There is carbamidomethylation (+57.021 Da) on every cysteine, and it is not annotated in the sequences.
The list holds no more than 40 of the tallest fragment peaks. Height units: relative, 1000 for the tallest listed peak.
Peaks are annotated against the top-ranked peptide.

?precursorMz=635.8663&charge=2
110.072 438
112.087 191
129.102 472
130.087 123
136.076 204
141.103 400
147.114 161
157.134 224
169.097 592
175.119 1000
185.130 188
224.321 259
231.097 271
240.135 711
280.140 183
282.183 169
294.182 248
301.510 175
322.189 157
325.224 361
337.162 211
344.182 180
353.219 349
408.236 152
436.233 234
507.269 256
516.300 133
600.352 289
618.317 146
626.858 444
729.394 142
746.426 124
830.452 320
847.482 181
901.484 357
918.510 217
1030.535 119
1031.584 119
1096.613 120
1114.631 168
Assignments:
- 175.12: y1+
- 746.43: y7+
- 847.48: y8+
- 918.51: y9+
- 1031.58: y10+
- 516.30: y10++
- 600.35: y12++
- 169.10: b2+
- 240.14: b3+
- 353.22: b4+
- 1096.61: b12+
- 729.39: y7-NH3+
- 830.45: y8-NH3+
- 901.48: y9-NH3+
- 141.10: a2+
- 325.22: a4+
- 626.86: parent-H2O++
- 157.13: internal-AI-CO
- 185.13: internal-AI
- 282.18: internal-PAI
- 112.09: imm. R-NH3
Likeliest peptide: APAIATGLASSRR
Posterior probability: 99%
Formula: C53H95N19O17
Theoretical neutral mass: 1269.7153 Da
Precursor mass error: +2.1 ppm
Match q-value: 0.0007
From protein: 2-oxoacid:ferredoxin oxidoreductase subunit beta (OGH68_21400, A0ABY6I9R9)
Protein's organism: Streptomyces peucetius
Observed mass: 1269.718 Da
Order not shown by the fragments: G7-R12

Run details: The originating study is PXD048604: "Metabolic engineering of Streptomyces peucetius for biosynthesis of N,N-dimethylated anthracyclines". Species of origin: Streptomyces peucetius subsp. caesius. Digestion was done with trypsin. Precursors were fragmented using HCD; instrument: Q Exactive HF.